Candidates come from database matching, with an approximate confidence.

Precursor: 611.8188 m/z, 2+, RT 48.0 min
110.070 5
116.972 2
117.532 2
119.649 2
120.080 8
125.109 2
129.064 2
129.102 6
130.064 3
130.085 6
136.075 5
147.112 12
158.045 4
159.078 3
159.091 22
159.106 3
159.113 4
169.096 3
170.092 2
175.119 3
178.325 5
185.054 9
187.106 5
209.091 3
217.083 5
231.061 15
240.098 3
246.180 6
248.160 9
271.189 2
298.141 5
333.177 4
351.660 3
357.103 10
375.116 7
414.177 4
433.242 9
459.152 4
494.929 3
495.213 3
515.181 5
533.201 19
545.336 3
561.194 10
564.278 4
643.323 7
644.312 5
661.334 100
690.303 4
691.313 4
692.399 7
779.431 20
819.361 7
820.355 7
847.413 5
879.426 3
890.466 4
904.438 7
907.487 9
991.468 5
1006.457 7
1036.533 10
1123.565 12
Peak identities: 779.431 y(7) | 1123.565 y(10) | 147.112 y(1) | 1036.533 y(9) | 907.487 y(8) | 120.080 imm. F | 692.399 y(6) | 246.180 y(2) | 129.102 y(1)-H2O | 130.085 y(1)-NH3 | 187.106 b(2) | 298.141 b(3)-H2O | 890.466 y(8)-NH3 | 159.113 a(2) | 545.336 y(5) | 169.096 b(2)-H2O
Top hit: VSEQSFEAVVK [very high, 99%]
PTMs: none
Matched intensity: 25%
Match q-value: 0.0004
Observed mass: 1221.623 Da
Residues whose order the peaks leave open: E7-V9

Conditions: Species listed for the study: Yarrowia lipolytica and Rhodotorula toruloides. Experimental condition: strain: IFO0880; material: cells; method: label-free data-dependent acquisition, Orbitrap Fusion Lumos. Proteins were digested with trypsin. Fragmentation technique: HCD.